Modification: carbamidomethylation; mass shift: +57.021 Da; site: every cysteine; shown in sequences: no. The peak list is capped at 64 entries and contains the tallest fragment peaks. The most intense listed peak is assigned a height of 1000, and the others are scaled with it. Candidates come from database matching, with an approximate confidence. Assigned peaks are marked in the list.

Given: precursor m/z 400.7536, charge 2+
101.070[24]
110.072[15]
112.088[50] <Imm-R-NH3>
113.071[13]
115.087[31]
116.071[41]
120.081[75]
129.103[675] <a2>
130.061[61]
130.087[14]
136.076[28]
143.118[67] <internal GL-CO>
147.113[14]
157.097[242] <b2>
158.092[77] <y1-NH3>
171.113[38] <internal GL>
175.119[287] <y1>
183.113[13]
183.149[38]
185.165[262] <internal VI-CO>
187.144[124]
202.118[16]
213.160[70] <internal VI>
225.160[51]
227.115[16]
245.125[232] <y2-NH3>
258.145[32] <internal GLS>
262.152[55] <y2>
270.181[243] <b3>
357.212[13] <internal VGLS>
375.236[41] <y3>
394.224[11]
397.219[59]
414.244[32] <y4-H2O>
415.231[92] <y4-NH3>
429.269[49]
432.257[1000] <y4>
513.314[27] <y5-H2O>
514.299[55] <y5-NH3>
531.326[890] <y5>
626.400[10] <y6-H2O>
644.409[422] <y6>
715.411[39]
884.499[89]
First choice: GVIVGLSR
How sure: near certain, 99%
Modifications: none; Theoretical neutral mass: 799.4916 Da; Error: +1.3 ppm

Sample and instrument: The sample: material: cell pellet. Digest: trypsin. The spectra were recorded on Q Exactive.